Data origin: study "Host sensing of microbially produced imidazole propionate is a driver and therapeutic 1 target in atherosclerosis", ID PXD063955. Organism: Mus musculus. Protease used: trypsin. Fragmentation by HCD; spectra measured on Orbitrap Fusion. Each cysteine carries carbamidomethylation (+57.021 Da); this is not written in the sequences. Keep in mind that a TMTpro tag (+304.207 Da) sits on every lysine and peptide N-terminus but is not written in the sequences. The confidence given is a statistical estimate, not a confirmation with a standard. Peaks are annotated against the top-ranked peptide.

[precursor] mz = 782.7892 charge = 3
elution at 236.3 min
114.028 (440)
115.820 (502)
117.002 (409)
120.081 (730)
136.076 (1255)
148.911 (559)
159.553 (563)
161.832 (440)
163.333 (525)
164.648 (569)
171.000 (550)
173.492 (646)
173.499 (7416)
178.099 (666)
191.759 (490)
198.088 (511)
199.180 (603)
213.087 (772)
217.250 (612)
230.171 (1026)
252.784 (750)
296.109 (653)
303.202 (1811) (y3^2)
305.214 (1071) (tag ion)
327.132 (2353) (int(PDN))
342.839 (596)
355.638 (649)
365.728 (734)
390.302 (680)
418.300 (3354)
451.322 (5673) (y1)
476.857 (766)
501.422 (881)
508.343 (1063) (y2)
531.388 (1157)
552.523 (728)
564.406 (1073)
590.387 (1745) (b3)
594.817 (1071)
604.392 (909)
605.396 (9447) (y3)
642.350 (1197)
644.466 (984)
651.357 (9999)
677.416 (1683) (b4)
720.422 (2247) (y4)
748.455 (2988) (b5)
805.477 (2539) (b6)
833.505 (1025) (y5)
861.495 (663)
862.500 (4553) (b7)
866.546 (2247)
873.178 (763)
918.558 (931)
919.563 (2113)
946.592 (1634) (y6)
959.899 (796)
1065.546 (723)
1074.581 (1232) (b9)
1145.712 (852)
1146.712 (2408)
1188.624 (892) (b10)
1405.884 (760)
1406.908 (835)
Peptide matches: {"TLASAGGPDNLVLLDPGK": "98%"}
Formula: C92[13C]14H178N22[15N]4O32
Calculated mass: 2345.3452 Da
Precursor error: +0.3 ppm
Explained intensity: 42%
Protein match: Alpha-adducin (Add1, Q9QYC0)
Location: 331-348
Organism: Mus musculus
Order taken from the database: T1-A3, P8-D9, L11-V12